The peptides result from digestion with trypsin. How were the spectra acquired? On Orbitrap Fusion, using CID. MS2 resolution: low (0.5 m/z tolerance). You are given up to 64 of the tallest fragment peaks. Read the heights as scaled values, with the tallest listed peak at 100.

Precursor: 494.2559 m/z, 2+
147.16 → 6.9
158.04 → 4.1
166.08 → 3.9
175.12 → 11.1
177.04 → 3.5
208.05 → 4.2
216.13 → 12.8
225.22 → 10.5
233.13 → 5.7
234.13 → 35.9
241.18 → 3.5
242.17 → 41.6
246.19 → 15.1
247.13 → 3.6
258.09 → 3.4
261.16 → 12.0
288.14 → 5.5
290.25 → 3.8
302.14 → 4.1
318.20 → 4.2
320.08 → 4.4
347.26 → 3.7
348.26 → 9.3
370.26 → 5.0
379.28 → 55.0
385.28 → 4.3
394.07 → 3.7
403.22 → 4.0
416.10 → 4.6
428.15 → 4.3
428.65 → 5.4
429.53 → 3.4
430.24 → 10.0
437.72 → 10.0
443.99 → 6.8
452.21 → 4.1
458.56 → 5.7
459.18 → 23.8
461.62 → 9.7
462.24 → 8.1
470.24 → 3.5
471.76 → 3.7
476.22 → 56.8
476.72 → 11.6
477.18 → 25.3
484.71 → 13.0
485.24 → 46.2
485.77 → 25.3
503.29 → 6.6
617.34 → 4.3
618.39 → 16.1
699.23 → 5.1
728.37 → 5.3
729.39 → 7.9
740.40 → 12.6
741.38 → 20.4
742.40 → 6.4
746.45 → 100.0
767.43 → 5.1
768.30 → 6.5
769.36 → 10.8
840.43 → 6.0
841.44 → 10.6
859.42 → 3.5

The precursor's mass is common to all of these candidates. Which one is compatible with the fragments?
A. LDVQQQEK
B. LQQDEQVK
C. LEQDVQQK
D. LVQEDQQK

LQQDEQVK (B). Matched b and y ions: 3 for A, 11 for B, 6 for C and 5 for D.

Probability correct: 99%
Peak assignments:
- 147.16: y1
- 246.19: y2
- 503.29: y4
- 618.39: y5
- 746.45: y6
- 437.72: y7++
- 242.17: b2
- 370.26: b3
- 742.40: b6
- 841.44: b7
- 728.37: y6-H2O
- 729.39: y6-NH3
- 225.22: b2-NH3